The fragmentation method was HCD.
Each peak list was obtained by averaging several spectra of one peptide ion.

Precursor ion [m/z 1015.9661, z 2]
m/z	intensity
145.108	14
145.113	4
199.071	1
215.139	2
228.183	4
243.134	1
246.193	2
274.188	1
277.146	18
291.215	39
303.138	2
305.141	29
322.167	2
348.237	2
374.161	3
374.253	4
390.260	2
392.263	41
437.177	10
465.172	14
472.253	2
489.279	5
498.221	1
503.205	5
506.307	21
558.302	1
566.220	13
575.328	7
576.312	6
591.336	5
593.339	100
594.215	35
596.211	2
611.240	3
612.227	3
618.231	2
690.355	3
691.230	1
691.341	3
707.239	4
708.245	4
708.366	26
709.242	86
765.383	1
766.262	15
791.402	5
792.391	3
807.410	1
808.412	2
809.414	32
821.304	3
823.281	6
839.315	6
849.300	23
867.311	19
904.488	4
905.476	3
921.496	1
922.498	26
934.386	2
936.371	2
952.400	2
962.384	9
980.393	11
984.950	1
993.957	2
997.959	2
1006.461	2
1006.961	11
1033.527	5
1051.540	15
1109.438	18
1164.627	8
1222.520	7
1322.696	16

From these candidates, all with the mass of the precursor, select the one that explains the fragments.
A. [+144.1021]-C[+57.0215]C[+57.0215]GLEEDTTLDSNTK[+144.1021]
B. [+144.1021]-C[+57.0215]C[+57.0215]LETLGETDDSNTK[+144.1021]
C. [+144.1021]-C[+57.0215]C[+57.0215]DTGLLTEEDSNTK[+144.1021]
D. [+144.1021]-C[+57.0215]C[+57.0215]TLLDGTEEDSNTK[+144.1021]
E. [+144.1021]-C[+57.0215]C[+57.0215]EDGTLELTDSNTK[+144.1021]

Option E. Matches among the b and y ions: 9 for A, 7 for B, 7 for C, 9 for D and 19 for E.

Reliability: almost certain, 99%
Interpreted peaks:
ion	m/z
whole tag	145.108
TL internal	215.139
LE internal	243.134
y1-NH3	274.188
a1	277.146
y1	291.215
b1	305.141
y2-H2O	374.253
y2	392.263
a2	437.177
b2	465.172
y3-NH3	489.279
y3	506.307
a3	566.220
y4-H2O	575.328
y4-NH3	576.312
y4	593.339
b3	594.215
y5-H2O	690.355
b4-H2O	691.230
y5-NH3	691.341
y5	708.366
b4	709.242
b5	766.262
y6-H2O	791.402
y6-NH3	792.391
y6	809.414
a6	839.315
b6-H2O	849.300
b6	867.311
y7-H2O	904.488
y7-NH3	905.476
y7	922.498
a7	952.400
b7-H2O	962.384
b7	980.393
prec-H2O^2	1006.961
y8-H2O	1033.527
y8	1051.540
b8	1109.438
y9	1164.627
b9	1222.520
y11	1322.696